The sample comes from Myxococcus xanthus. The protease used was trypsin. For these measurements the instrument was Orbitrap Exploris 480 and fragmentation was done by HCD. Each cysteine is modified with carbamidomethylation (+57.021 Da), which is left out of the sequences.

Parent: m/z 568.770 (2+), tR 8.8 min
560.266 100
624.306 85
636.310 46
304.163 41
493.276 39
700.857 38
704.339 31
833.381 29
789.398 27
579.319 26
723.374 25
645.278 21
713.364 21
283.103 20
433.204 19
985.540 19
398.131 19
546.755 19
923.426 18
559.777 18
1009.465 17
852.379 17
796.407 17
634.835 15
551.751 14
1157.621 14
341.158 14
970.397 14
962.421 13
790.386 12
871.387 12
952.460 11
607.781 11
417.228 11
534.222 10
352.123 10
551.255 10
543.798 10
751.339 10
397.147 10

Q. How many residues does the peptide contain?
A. It contains 9 residues.

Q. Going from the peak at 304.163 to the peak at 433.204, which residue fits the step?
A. Peak-to-peak difference 129.041; matches glutamate (E), residue mass 129.043.

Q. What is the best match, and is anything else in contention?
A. TFSRPDEER 95%

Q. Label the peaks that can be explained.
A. y2 at 304.163 | y3 at 433.204 | precursor-NH3^2+ at 560.266 | y5 at 645.278 | b6 at 704.339 | b7 at 833.381 | y7-NH3 at 871.387 | b8 at 962.421

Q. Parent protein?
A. histidine kinase (HNV28_06450, A0A7Y4MQZ3), residues 661 to 669 (other genes whose proteins hold it: 1).

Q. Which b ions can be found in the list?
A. b6, b7 and b8.